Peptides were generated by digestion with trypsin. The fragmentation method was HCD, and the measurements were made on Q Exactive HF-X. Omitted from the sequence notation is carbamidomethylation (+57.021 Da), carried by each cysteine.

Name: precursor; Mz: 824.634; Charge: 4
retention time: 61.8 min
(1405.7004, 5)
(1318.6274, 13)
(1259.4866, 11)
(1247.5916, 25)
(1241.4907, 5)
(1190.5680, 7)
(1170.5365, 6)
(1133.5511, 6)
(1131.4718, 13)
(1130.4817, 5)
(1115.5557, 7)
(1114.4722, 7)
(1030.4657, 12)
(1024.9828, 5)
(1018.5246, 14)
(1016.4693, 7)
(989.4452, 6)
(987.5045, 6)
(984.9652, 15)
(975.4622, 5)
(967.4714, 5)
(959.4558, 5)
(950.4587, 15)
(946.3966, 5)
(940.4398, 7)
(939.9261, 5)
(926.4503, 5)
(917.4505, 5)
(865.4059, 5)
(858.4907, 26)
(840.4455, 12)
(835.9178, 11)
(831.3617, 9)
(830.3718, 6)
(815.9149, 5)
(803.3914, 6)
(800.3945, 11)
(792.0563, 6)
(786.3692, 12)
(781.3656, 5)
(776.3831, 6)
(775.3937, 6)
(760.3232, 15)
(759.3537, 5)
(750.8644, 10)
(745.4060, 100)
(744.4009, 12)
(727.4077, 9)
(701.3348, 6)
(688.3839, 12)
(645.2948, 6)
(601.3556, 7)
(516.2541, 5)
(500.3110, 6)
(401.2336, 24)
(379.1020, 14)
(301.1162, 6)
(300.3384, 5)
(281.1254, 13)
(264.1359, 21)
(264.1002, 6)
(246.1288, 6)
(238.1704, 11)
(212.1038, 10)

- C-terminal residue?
  K, lysine.

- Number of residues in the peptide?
  Number of residues: 30.

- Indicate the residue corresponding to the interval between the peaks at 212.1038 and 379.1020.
  A difference of 166.9982 is observed; it matches serine (S) with phosphorylation, residue mass 166.9984.

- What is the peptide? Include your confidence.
  NPS[Phospho]PPPPGR[Label:13C(6)]DK[Label:2H(4)]EEEEEVAGGDCIGSTVYSK[Label:2H(4)]
Conf.: very high, 99%
Not ruled out: none in contention

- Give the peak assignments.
  212.1038 b2 | 238.1704 y2 | 281.1254 b3-H3PO4 | 301.1162 internal-AGGD | 379.1020 b3 | 401.2336 y3 | 500.3110 y4 | 601.3556 y5 | 688.3839 y6 | 745.4060 y7 | 858.4907 y8 | 939.9261 b16 2+ | 989.4452 b17 2+ | 1016.4693 b18-NH3 2+ | 1018.5246 y9 | 1024.9828 b18 2+ | 1130.4817 b21-H2O 2+ | 1133.5511 y10 | 1170.5365 b22-H3PO4 2+ | 1190.5680 y11 | 1247.5916 y12 | 1318.6274 y13